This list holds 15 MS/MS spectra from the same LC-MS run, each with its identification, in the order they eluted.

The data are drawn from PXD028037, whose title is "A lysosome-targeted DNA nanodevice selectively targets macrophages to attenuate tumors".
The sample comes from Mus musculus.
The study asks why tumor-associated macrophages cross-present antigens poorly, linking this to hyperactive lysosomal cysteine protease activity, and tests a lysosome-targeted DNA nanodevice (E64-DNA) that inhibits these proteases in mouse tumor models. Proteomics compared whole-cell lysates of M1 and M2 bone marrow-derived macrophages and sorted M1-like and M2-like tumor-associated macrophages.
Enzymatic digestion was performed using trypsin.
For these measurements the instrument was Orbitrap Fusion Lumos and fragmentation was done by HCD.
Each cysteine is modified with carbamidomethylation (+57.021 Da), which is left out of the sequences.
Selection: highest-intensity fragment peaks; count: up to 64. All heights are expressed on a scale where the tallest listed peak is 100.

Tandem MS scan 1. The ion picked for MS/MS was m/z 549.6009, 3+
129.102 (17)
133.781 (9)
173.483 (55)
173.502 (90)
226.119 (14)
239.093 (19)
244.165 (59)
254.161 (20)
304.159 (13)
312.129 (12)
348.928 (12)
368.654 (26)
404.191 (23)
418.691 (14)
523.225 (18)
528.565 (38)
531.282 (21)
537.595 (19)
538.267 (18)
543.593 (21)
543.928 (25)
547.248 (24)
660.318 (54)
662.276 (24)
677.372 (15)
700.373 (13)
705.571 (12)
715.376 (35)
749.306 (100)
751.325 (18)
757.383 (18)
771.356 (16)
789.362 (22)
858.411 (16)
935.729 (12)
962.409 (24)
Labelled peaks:
244.165 y2
531.282 y5
660.318 y6
789.362 y7
700.373 b7
757.383 b8
129.102 y1-H2O
771.356 y7-H2O
226.119 b2-H2O
543.593 p-H2O^3
543.928 p-NH3^3
Top hit: DKKAEGAGTEEEGTPK (prob. 0.90)
Modified residues: none | Theoretical neutral mass: 1645.7795 Da | Precursor mass error: +0.8 ppm | Neutral mass: 1645.781 Da

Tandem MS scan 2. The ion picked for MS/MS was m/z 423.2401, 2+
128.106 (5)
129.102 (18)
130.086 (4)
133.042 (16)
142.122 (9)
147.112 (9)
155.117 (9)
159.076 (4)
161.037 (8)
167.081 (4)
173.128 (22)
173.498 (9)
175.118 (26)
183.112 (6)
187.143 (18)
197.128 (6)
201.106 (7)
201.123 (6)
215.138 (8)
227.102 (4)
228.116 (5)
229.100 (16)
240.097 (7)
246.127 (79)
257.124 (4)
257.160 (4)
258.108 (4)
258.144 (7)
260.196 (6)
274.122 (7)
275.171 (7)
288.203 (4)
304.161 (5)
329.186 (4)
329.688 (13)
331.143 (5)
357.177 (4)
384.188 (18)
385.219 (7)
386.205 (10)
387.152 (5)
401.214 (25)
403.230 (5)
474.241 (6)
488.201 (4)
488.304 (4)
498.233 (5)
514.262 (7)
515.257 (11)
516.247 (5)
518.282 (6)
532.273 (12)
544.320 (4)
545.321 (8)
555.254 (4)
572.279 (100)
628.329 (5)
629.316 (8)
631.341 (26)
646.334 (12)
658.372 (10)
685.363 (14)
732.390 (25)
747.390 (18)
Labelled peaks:
147.112 y1
275.171 y2
403.230 y3
532.273 y4
631.341 y5
732.390 y6
215.138 b2
129.102 y1-H2O
130.086 y1-NH3
257.160 y2-H2O
258.144 y2-NH3
385.219 y3-H2O
386.205 y3-NH3
514.262 y4-H2O
197.128 b2-H2O
187.143 a2
Top hit: ITVEQQK (prob. 0.99)
Modified residues: none | Theoretical neutral mass: 844.4654 Da | Precursor mass error: +0.3 ppm | Neutral mass: 844.466 Da
Likely co-fragmented peptide: CLGNPER, 2+, precursor 423.20. Ions: y1 175.118, b2 274.122, y2 304.161, b3 331.143, y3 401.214, y4 515.257, y5 572.279, y6 685.363

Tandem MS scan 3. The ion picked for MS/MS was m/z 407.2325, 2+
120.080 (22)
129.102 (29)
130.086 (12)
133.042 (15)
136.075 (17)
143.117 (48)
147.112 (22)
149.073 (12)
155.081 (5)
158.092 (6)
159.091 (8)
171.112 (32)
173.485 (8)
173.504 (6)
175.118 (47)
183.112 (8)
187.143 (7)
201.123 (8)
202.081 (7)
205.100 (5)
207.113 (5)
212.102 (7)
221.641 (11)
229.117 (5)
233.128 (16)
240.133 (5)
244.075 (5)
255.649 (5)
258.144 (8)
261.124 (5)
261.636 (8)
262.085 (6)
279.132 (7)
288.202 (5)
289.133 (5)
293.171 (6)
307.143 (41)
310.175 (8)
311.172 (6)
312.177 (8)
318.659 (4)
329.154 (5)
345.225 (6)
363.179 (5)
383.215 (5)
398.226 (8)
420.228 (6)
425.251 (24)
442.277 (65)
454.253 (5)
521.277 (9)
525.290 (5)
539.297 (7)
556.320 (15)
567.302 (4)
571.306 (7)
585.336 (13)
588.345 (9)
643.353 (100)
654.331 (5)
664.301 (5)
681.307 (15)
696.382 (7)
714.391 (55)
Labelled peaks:
175.118 y1
288.202 y2
345.225 y3
442.277 y4
221.641 y4^2
556.320 y5
643.353 y6
714.391 y7
171.112 b2
258.144 b3
158.092 y1-NH3
425.251 y4-NH3
539.297 y5-NH3
696.382 y7-H2O
240.133 b3-H2O
143.117 a2
398.226 p-H2O^2
155.081 internal PG
202.081 internal SN
212.102 internal NP
Top hit: VASNPGLR (prob. 0.99)
Modified residues: none | Theoretical neutral mass: 812.4505 Da | Precursor mass error: -0.0 ppm | Neutral mass: 812.450 Da

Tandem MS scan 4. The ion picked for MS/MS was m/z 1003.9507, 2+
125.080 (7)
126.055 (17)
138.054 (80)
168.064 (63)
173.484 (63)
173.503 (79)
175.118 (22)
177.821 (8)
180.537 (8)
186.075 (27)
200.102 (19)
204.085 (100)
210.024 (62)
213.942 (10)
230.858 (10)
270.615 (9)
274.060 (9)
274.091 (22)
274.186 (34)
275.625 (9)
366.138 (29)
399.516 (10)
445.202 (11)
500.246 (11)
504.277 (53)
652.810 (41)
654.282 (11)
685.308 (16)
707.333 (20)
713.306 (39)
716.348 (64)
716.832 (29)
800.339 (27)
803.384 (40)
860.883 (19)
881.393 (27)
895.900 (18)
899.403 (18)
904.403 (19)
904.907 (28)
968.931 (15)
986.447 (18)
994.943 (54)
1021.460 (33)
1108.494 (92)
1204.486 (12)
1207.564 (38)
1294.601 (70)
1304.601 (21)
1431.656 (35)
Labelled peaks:
175.118 y1
274.186 y2
504.277 y4
716.348 y6
803.384 y7
1021.460 y9
1108.494 y10
1207.564 y11
1294.601 y12
1431.656 y13
860.883 y16^2
904.403 y17^2
200.102 b2
445.202 b5
713.306 b7
800.339 b8
899.403 b9
986.447 b10
1204.486 b12
707.333 y13-H2O^2
895.900 y17-NH3^2
881.393 b9-H2O
685.308 a7
994.943 p-H2O^2
904.907 y17^2+i
Top hit: AQSSAMHSVSSMSPDTEVR (prob. 0.99)
Modified residues: none | Theoretical neutral mass: 2005.8833 Da | Precursor mass error: +1.7 ppm | Neutral mass: 2005.887 Da

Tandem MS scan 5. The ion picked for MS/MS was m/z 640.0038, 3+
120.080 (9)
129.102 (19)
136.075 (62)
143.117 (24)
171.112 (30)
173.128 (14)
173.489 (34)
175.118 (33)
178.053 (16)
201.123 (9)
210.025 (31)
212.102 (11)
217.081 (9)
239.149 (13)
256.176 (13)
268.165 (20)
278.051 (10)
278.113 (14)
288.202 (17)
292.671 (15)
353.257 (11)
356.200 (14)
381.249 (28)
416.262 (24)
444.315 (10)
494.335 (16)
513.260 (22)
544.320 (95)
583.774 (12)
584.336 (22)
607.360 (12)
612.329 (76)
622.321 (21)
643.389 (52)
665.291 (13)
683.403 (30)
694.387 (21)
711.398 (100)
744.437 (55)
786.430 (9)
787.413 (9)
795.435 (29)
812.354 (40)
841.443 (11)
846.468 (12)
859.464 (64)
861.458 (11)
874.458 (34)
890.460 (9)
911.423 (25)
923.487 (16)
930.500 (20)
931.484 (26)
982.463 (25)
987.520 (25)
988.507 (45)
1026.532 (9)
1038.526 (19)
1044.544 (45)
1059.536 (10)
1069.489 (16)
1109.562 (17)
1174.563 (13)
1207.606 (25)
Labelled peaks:
175.118 y1
288.202 y2
416.262 y3
544.320 y4
643.389 y5
744.437 y6
859.464 y7
930.500 y8
987.520 y9
1044.544 y10
1207.606 y11
256.176 b2
513.260 b4
612.329 b5
711.398 b6
356.200 b6^2
874.458 b7
931.484 b8
988.507 b9
1059.536 b10
1174.563 b11
1026.532 y10-H2O
239.149 b2-NH3
120.080 b2-NH3^2
584.336 a5
683.403 a6
846.468 a7
173.128 internal TV-CO
201.123 internal TV
217.081 internal DT
278.113 internal YGG
136.075 Imm-Y
Top hit: VRPCVVYGGADTVQQIR (prob. 0.99)
Modified residues: only the fixed ones | Theoretical neutral mass: 1916.9891 Da | Precursor mass error: +0.3 ppm | Neutral mass: 1916.990 Da

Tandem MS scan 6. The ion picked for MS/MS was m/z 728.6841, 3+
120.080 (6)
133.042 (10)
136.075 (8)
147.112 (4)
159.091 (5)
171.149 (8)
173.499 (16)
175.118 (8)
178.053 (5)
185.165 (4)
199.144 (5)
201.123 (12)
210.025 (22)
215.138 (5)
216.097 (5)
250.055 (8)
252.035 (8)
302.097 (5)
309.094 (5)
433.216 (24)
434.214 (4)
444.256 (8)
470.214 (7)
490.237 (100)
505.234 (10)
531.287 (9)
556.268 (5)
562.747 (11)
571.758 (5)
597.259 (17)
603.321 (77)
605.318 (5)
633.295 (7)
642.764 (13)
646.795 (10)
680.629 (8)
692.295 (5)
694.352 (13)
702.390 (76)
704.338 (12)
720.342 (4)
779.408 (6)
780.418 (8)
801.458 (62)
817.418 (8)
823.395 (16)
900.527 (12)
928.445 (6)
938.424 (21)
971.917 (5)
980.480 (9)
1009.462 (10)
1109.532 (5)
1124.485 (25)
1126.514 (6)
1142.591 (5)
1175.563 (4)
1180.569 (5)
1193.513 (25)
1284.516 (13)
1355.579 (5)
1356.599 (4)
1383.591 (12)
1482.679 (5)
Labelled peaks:
175.118 y1
433.216 y4
490.237 y5
603.321 y6
702.390 y7
801.458 y8
900.527 y9
444.256 b4
531.287 b5
694.352 b6
823.395 b7
938.424 b8
1009.462 b9
505.234 b9^2
1124.485 b10
562.747 b10^2
1284.516 b11
642.764 b11^2
1383.591 b12
692.295 b12^2
171.149 internal VV-CO
199.144 internal VV
201.123 internal SL
302.097 internal DAD
133.042 Imm-C(cam)
136.075 Imm-Y
Top hit: RSSLSYEDADCVVVIGGNSR (prob. 0.99)
Modified residues: only the fixed ones | Theoretical neutral mass: 2183.0277 Da | Precursor mass error: +1.3 ppm | Neutral mass: 2183.030 Da

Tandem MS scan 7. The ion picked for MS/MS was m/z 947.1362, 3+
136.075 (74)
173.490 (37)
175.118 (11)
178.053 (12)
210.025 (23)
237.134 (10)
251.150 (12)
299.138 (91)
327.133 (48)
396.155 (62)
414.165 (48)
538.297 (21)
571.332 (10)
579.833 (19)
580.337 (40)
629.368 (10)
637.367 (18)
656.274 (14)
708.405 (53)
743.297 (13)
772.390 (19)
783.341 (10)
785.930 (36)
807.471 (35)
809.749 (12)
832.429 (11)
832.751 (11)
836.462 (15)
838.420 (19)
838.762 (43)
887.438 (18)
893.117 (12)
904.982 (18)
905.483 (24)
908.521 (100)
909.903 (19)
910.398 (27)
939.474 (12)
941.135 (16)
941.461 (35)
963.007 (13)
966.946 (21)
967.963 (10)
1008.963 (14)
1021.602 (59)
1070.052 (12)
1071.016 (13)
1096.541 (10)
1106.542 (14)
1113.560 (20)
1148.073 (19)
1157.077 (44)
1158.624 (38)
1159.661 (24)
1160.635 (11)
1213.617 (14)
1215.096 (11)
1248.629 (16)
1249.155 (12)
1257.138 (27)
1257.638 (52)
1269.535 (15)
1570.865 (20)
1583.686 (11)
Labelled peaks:
175.118 y1
538.297 y4
637.367 y5
708.405 y6
807.471 y7
908.521 y8
1021.602 y9
579.833 y10^2
629.368 y11^2
1570.865 y14
785.930 y14^2
836.462 y15^2
904.982 y16^2
1070.052 y19^2
1113.560 y20^2
1157.077 y21^2
1213.617 y22^2
1257.138 y23^2
838.420 y23^3
327.133 b2
414.165 b3
1269.535 b11
909.903 b16^2
1148.073 y21-H2O^2
1248.629 y23-NH3^2
396.155 b3-H2O
299.138 a2
941.135 p-H2O^3
941.461 p-NH3^3
237.134 internal VH
251.150 internal HL
136.075 Imm-Y
905.483 y16^2+i
910.398 b16^2+i
1257.638 y23^2+i
Top hit: YYSISSSQDHTPSEVHLTVAVVTYR (prob. 0.99)
Modified residues: none | Theoretical neutral mass: 2838.3824 Da | Precursor mass error: +1.5 ppm | Neutral mass: 2838.387 Da

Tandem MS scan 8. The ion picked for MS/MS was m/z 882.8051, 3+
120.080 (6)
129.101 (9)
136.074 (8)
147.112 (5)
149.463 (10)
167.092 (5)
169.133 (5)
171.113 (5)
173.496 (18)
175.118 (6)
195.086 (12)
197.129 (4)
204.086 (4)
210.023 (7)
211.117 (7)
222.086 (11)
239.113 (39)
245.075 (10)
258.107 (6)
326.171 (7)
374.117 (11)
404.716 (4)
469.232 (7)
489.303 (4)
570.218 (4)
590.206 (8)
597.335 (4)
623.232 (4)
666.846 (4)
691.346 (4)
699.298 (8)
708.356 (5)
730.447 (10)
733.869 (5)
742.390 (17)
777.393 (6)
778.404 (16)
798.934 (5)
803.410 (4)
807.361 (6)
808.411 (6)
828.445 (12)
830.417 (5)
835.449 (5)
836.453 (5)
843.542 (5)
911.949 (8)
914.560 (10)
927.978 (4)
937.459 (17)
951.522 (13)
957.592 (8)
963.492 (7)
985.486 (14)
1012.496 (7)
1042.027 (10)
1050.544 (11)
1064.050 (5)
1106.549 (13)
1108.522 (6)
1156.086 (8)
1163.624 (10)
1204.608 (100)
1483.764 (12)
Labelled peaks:
147.112 y1
489.303 y4
730.447 y6
843.542 y7
914.560 y8
1483.764 y13
742.390 y13^2
798.934 y14^2
808.411 b8
404.716 b8^2
937.459 b9
469.232 b9^2
1050.544 b10
1163.624 b11
129.101 y1-H2O
733.869 y13-NH3^2
326.171 b3-NH3
Top hit: DVKPAPAEELLPDDNQAIQLQTLK (prob. 0.90)
Modified residues: none | Theoretical neutral mass: 2645.3912 Da | Precursor mass error: +0.9 ppm | Neutral mass: 2645.393 Da

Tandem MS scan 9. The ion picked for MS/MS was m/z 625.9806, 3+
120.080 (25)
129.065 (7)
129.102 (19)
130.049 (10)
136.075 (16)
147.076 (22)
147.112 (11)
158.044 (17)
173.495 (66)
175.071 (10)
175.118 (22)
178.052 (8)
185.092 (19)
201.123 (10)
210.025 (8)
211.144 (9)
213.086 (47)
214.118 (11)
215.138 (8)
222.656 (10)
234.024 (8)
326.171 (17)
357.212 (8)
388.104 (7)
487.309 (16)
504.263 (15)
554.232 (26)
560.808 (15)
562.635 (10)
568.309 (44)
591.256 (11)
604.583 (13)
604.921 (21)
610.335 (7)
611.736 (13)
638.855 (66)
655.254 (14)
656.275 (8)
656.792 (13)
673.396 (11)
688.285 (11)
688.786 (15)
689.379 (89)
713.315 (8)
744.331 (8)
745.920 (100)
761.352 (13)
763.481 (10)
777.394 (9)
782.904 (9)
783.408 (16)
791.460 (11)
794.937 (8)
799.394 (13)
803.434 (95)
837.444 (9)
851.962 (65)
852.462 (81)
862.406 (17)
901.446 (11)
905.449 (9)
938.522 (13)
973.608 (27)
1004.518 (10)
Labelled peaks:
147.112 y1
504.263 y4
761.352 y6
862.406 y7
357.212 b3
901.446 b7
129.102 y1-H2O
744.331 y6-NH3
120.080 Imm-F
136.075 Imm-Y
Top hit: DKIFYSFLTQEGNWK (prob. 0.90)
Modified residues: none | Theoretical neutral mass: 1874.9203 Da | Precursor mass error: -0.2 ppm | Neutral mass: 1874.920 Da

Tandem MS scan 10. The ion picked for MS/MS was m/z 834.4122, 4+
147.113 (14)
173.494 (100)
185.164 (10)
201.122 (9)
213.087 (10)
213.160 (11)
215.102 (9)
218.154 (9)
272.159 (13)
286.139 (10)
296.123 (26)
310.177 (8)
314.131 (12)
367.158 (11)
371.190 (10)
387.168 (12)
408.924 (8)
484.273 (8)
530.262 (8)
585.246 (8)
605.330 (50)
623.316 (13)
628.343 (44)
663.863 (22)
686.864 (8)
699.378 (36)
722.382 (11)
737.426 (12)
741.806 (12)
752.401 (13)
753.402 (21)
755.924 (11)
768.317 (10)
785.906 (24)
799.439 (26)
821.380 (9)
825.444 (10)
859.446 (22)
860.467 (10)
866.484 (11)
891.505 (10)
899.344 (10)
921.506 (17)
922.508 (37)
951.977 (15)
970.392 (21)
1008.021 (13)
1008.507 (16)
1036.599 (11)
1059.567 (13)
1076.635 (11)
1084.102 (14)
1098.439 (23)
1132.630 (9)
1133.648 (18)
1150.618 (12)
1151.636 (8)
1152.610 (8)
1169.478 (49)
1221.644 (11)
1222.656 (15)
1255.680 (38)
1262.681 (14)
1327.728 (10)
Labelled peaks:
623.316 y5
722.382 y6
859.446 y7
1059.567 y9
1255.680 y11
628.343 y11^2
663.863 y12^2
699.378 y13^2
755.924 y14^2
799.439 y15^2
891.505 y17^2
899.344 b8
970.392 b9
1098.439 b10
1169.478 b11
585.246 b11^2
741.806 b14^2
768.317 b15-H2O^2
272.159 internal IAS
Top hit: (-17.03)-QAGAYHCQAQAPDTAIASLAAPVSLHVSYTPR (prob. 0.90)
Modified residues: cyclisation to pyroglutamate on the N-terminus | Theoretical neutral mass: 3333.6201 Da | Precursor mass error: -0.1 ppm | Neutral mass: 3333.620 Da

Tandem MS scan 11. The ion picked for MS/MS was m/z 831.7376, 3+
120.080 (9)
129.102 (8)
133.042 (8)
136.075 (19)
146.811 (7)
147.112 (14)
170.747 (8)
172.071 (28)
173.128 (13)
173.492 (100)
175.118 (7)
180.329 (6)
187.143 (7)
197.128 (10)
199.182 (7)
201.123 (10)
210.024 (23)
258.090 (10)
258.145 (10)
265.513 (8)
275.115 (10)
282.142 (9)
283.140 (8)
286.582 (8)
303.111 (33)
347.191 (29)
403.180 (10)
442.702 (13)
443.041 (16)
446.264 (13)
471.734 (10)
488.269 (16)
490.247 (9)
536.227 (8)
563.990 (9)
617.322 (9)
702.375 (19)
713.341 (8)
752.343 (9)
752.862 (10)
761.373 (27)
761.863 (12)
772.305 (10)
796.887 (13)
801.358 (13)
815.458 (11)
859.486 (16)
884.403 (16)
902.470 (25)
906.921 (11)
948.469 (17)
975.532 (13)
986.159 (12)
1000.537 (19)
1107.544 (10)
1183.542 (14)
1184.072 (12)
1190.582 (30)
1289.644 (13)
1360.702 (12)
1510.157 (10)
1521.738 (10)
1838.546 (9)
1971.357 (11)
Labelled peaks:
147.112 y1
347.191 y3
446.264 y4
702.375 y6
815.458 y7
1190.582 y10
1289.644 y11
1360.702 y12
172.071 b2
303.111 b3
129.102 y1-H2O
258.145 y2-H2O
275.115 a3
403.180 internal SSEV
133.042 Imm-C(cam)
Top hit: GNMVTESSEVVAVCQSLQQVAEK (prob. 0.90)
Modified residues: only the fixed ones | Theoretical neutral mass: 2492.1887 Da | Precursor mass error: +0.9 ppm | Neutral mass: 2492.191 Da

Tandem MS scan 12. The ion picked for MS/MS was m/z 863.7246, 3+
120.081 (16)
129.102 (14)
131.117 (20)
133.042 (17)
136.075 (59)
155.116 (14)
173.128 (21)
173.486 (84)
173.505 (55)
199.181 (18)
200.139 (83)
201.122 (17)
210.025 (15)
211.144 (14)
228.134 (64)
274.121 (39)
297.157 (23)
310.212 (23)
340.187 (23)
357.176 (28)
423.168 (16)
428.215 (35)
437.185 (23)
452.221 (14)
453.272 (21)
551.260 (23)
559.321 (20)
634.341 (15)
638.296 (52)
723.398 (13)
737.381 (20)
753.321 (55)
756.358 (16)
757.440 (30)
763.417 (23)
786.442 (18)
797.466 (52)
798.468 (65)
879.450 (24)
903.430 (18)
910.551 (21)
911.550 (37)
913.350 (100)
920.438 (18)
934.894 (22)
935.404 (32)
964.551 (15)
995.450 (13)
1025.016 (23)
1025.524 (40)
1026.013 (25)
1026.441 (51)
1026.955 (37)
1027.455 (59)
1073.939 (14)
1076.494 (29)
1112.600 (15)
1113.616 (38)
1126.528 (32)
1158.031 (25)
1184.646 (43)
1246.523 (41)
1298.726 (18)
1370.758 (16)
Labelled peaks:
551.260 y5
638.296 y6
753.321 y7
913.350 y8
1026.441 y9
1246.523 y11
228.134 b2
297.157 b3-H2O
737.381 b7-H2O
200.139 a2
340.187 internal PLE
437.185 internal YLC
453.272 internal PLEL
133.042 Imm-C(cam)
136.075 Imm-Y
Top hit: NLSTPLELVCSEGYLCDSGSMTR (prob. 0.90)
Modified residues: only the fixed ones | Theoretical neutral mass: 2588.1557 Da | Precursor mass error: -1.4 ppm | Neutral mass: 2588.152 Da
Likely co-fragmented peptide: NIEALASDLPNLGQLR, 2+, precursor 862.47. Ions: b3 357.176, b4 428.215, y7 797.466, y8 910.551

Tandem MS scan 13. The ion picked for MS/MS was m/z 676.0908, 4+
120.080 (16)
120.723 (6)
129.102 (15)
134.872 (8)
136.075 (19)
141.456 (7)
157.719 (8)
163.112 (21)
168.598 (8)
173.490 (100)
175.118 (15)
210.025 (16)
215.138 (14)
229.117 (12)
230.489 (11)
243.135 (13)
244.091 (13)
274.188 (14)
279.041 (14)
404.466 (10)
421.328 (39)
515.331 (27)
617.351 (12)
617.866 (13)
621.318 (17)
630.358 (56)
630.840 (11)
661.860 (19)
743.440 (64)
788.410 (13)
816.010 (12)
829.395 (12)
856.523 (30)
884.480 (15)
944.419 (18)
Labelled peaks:
175.118 y1
274.188 y2
515.331 y4
630.358 y5
743.440 y6
856.523 y7
243.135 b2
829.395 b7
944.419 b8
215.138 a2
Top hit: LEDKDDLDVTELSNEELLDQLVR (prob. 0.90)
Modified residues: none | Theoretical neutral mass: 2700.3341 Da | Precursor mass error: -0.0 ppm | Neutral mass: 2700.334 Da

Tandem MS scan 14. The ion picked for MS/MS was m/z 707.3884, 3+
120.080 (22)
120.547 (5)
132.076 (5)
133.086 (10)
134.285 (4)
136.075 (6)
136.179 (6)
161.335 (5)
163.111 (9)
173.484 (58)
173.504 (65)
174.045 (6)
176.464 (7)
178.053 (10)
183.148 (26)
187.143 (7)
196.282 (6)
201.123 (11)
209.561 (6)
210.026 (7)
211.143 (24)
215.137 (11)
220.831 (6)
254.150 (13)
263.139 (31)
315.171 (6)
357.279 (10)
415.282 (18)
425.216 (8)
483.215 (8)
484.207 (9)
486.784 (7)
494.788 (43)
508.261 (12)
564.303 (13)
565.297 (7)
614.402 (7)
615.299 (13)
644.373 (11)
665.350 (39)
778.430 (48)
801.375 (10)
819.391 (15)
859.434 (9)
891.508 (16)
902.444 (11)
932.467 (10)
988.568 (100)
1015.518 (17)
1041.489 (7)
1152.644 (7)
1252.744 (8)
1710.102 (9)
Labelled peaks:
564.303 y6
665.350 y7
778.430 y8
891.508 y9
988.568 y10
494.788 y10^2
215.137 b2
615.299 b6
819.391 b8
932.467 b9
201.123 y2-NH3
254.150 b3-H2O
801.375 b8-H2O
1015.518 b10-H2O
187.143 a2
183.148 internal PL-CO
211.143 internal PL
120.080 Imm-F
Top hit: LTGEDVFGITVPLITSTTGAK (prob. 0.90)
Modified residues: none | Theoretical neutral mass: 2119.1413 Da | Precursor mass error: +1.0 ppm | Neutral mass: 2119.143 Da

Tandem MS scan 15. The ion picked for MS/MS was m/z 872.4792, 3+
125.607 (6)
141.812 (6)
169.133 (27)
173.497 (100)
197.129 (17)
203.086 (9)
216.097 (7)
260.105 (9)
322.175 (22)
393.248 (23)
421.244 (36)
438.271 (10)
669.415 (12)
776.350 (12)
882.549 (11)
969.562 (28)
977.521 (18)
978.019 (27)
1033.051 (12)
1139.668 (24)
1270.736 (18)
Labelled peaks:
882.549 y8
969.562 y9
1139.668 y11
1270.736 y12
977.521 y19^2
322.175 b3
421.244 b4
1033.051 y20-NH3^2
197.129 a2
393.248 a4
216.097 internal TN
438.271 internal PVLQ
978.019 y19^2+i
Top hit: (-17.03)-QIPVLQTNNGPSLMGLSTIATHLVK (prob. 0.90)
Modified residues: cyclisation to pyroglutamate on the N-terminus | Theoretical neutral mass: 2614.4153 Da | Precursor mass error: +0.2 ppm | Neutral mass: 2614.416 Da